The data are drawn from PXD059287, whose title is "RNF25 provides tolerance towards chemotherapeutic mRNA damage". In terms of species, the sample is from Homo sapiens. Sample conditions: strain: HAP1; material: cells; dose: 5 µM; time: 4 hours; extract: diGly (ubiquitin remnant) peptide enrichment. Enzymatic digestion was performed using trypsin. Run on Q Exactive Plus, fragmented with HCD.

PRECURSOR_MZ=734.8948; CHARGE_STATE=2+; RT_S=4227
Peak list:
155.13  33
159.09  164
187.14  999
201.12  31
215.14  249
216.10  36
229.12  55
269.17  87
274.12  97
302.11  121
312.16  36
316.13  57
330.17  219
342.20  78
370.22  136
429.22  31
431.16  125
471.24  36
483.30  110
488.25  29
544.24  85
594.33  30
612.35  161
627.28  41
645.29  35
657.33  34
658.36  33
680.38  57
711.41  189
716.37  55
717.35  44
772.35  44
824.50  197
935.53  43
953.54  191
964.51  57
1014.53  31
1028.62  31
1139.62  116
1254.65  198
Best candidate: TLDWEIVELTNK(+8.01) (prob. 99%)
Chemical formula: C60[13C]6H105N13[15N]2O22
Mass error: +3.4 ppm
Matched intensity: 90%
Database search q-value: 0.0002
Protein: Tight junction-associated protein 1 (TJAP1, Q5JTD0)
Location: 139-150
Measured neutral mass: 1467.775 Da
Order taken from the database: T1-L2
Annotation:
y1 155.13
immonium W 159.09
a2 187.14
internal-LD-CO 201.12
b2 215.14
internal-TN 216.10
internal-LD 229.12
y2 269.17
internal-DW-CO 274.12
internal-DW 302.11
b3-H2O 312.16
internal-WE 316.13
b3 330.17
internal-EIV 342.20
y3 370.22
internal-WEI 429.22
internal-DWE 431.16
y4 483.30
internal-LDWE 544.24
y5-H2O 594.33
y5 612.35
b5-H2O 627.28
b5 645.29
y6 711.41
y7 824.50
y8-H2O 935.53
y8 953.54
y9 1139.62
y10 1254.65